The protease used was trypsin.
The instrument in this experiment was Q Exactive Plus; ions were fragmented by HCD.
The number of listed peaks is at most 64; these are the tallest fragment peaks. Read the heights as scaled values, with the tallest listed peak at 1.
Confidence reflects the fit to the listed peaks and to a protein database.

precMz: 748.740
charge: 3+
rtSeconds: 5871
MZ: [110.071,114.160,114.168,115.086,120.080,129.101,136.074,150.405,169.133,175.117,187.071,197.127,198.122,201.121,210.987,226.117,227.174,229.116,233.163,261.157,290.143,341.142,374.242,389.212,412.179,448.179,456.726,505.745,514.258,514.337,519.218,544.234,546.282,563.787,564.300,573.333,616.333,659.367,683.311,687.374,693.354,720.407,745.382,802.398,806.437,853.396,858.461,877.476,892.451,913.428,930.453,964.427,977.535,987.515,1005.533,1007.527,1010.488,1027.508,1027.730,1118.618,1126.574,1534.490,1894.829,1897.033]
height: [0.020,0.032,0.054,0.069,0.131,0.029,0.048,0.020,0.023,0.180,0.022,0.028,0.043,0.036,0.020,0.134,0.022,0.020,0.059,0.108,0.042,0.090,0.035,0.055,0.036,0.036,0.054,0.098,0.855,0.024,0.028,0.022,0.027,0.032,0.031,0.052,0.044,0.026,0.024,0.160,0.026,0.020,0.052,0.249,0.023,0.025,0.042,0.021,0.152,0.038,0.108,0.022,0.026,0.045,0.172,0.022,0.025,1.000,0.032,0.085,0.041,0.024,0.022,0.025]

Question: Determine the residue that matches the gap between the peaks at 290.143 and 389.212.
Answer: The residue mass of valine (V) is 99.068, which matches the gap of 99.069.

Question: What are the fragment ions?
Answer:
  1027.51 y9
  514.26 y9 2+
  802.40 y7
  175.12 y1
  1005.53 b9
  687.37 y6
  892.45 b8
  226.12 int. PQ
  120.08 F immonium
  261.16 b2
  930.45 y8
  505.75 y9-NH3 2+
  341.14 int. PQD
  1118.62 b10
  233.16 a2
  389.21 y3
  456.73 y8-H2O 2+
  573.33 b5
  987.52 b9-H2O
  616.33 y5
  198.12 int. PQ-CO
  290.14 y2
  1126.57 y10
  913.43 y8-NH3
  412.18 int. PQDA
  448.18 int. QFGD
  201.12 int. DL-CO
  374.24 b3
  563.79 y10 2+
  197.13 int. VP
  977.54 a9
  1010.49 y9-NH3
  169.13 int. VP-CO
  187.07 int. DA
  227.17 int. LI
  229.12 int. DL
  720.41 b6

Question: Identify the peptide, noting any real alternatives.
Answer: FLIAQFGDLLVPQDANIVDR 99%

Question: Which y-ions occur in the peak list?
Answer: y1, y2, y3, y5, y6, y7, y8, y9 and y10.

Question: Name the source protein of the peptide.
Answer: Phosphatidylinositol-specific phospholipase C X domain-containing protein (Mp_7g03830, A0AAF6BVW3), residues 158 to 177; number of other genes with the same peptide: 1.

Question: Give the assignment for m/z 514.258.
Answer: The ion y9 2+ gives the peak at m/z 514.258; it corresponds to the last 9 residues (PQDANIVDR), charge 2+.

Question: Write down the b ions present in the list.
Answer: b2, b3, b5, b6, b8, b9 and b10.